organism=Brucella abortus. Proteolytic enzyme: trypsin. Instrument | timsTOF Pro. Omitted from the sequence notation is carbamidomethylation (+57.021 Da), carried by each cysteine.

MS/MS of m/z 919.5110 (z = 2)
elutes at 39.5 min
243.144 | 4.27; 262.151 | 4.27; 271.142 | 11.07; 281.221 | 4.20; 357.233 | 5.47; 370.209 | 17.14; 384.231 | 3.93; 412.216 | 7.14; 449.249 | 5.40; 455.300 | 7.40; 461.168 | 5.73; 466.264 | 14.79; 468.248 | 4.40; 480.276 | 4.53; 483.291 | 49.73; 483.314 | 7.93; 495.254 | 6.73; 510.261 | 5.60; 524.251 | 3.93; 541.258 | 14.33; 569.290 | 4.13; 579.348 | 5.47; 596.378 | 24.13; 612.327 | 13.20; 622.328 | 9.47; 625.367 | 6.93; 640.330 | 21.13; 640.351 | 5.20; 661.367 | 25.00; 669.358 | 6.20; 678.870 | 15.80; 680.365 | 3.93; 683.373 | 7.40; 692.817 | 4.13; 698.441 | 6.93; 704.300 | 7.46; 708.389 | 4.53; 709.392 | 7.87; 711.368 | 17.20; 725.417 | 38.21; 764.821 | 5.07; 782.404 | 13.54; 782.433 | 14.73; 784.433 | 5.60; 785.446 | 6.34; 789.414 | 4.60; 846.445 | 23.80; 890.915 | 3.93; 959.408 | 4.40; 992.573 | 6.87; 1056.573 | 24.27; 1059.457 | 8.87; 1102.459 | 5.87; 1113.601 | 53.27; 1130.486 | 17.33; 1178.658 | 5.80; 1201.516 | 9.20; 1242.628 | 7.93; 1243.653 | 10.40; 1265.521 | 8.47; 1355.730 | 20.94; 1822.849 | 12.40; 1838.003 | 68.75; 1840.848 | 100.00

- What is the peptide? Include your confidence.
  GNVVILEGPIGQSAQISR
Confidence in the match: 99%
Alternatives: nothing close

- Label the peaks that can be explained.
  262.15 (y2), 661.37 (y6), 789.41 (y7), 846.45 (y8), 480.28 (y9++), 1056.57 (y10), 1113.60 (y11), 1242.63 (y12), 1355.73 (y13), 784.43 (y15++), 271.14 (b3), 370.21 (b4), 483.29 (b5), 596.38 (b6), 725.42 (b7), 782.43 (b8), 992.57 (b10), 669.36 (y13-H2O++), 466.26 (b5-NH3), 579.35 (b6-NH3), 708.39 (b7-NH3), 243.14 (a3), 455.30 (a5), 1838.00 (precursor)

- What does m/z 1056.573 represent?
  The signal at m/z 1056.573 corresponds to y10, namely the last 10 residues (PIGQSAQISR), charge 1+.

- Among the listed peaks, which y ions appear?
  y2, y6, y7, y8, y9, y10, y11, y12, y13 and y15.